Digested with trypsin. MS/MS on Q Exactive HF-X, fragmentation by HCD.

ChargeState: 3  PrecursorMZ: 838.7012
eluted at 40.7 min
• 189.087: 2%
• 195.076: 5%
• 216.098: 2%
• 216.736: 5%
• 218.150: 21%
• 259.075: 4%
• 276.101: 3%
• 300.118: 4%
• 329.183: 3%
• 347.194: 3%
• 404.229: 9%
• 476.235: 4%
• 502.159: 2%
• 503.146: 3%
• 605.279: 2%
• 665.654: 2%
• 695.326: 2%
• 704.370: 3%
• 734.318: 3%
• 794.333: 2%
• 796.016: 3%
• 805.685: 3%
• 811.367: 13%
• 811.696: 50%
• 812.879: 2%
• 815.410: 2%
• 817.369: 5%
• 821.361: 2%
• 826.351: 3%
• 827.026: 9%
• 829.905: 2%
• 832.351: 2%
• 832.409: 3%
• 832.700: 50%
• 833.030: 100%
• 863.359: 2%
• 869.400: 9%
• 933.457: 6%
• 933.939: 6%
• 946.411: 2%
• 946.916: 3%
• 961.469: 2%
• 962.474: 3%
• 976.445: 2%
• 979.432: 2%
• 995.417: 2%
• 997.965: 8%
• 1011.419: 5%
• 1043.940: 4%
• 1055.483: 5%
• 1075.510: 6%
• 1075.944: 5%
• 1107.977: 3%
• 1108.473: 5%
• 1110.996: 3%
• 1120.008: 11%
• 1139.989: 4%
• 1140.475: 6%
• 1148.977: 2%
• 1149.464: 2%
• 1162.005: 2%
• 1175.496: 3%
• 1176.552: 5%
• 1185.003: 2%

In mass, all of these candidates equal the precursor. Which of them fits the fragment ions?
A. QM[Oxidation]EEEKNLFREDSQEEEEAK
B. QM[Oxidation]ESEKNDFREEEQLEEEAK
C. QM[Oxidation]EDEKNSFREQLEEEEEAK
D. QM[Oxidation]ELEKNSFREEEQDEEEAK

QM[Oxidation]EDEKNSFREQLEEEEEAK, option C. b and y ions with a match: 9 for A, 10 for B, 15 for C and 9 for D.

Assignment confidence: very strong
Peak assignments: 218.150 -> y2, 347.194 -> y3, 476.235 -> y4, 605.279 -> y5, 734.318 -> y6, 863.359 -> y7, 976.445 -> y8, 695.326 -> y11++, 869.400 -> y14++, 933.457 -> y15++, 997.965 -> y16++, 1055.483 -> y17++, 1120.008 -> y18++, 796.016 -> y19+++, 276.101 -> b2, 1148.977 -> b18++, 329.183 -> y3-H2O, 1110.996 -> y18-H2O++, 1185.003 -> y19-NH3++, 259.075 -> b2-NH3, 502.159 -> b4-H2O, 503.146 -> b4-NH3, 817.369 -> b13-H2O++, 946.411 -> b15-H2O++, 1011.419 -> b16-NH3++, 1075.944 -> b17-NH3++, 1140.475 -> b18-NH3++, 1175.496 -> b19-H2O++, 832.700 -> precursor-H2O+++, 833.030 -> precursor-NH3+++, 946.916 -> b15-H2O++ iso1